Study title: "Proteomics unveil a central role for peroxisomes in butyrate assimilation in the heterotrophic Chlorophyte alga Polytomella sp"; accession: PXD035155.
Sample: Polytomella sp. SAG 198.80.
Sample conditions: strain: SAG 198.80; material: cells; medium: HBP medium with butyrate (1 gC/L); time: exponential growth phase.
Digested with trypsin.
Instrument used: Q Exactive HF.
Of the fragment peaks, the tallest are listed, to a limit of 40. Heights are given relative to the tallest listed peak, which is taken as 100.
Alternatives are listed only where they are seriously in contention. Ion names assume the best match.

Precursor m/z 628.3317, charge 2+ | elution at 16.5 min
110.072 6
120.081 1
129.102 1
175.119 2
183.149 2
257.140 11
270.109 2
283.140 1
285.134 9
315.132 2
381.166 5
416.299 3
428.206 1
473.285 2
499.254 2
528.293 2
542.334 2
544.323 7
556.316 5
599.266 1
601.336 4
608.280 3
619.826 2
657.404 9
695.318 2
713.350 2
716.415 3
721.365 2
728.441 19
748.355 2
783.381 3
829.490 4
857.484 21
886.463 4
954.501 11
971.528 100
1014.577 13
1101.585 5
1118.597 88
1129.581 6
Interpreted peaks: 175.119 (y1); 473.285 (y4); 544.323 (y5); 657.404 (y6); 728.441 (y7); 857.484 (y8); 971.528 (y9); 1118.597 (y10); 285.134 (b2); 783.381 (b7); 954.501 (y9-NH3); 381.166 (b3-H2O); 695.318 (b6-NH3); 257.140 (a2); 315.132 (int. NEA); 110.072 (immonium H); 120.081 (immonium F)
Assignment: HFNEALALNAR, confident, 99%
Mods: none; Share of listed intensity explained: 80%; Backbone bonds with an ion: 8 of 10; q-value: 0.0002; Stretches of unproven order: L8-A10